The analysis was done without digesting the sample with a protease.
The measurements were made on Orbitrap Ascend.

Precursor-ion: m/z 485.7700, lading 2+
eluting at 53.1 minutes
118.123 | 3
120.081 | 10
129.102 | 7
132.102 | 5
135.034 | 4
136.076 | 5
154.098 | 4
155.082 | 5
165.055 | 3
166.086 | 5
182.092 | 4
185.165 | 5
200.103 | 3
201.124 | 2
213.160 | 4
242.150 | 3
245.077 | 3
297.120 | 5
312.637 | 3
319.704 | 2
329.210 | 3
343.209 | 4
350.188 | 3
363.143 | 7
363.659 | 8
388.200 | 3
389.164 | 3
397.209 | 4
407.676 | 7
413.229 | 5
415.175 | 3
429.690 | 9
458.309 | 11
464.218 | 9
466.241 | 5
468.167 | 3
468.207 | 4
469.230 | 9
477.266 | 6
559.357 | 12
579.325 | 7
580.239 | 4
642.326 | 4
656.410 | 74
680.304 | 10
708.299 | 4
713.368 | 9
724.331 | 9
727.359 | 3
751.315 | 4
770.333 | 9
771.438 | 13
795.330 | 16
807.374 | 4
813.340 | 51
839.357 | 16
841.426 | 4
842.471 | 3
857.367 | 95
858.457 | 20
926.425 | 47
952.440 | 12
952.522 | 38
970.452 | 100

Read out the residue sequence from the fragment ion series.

The precursor sits at m/z 485.7700 with charge 2+, so the neutral mass is 969.525 Da.

In the y series, reading runs from the C-terminus and begins at water plus a proton (19.018):
y1 132.102: +113.084 = L/I
y 458.309: +326.207 = residues not identified by this step
y 559.357: +101.048 = T
y 656.410: +97.053 = P
y 771.438: +115.028 = D
y 842.471: +71.033 = A
From the final y ion to the whole peptide (MH+): 128.06 = Q

These singly charged ions give only part of the sequence: QADPT<gap 326.207>L. I and L are not distinguished.

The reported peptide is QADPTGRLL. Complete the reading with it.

- GRL: calculated 326.207, observed 326.207
The whole peptide comes to 969.524 Da, against 969.525 measured.

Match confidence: confident
Fragment ions:
ion	m/z
y1	132.102
y4	458.309
y5	559.357
y6	656.410
y7	771.438
y8	842.471
b2	200.103
y6-H2O^2	319.704
y8-NH3^2	413.229
b2-H2O	182.092
b3-H2O	297.120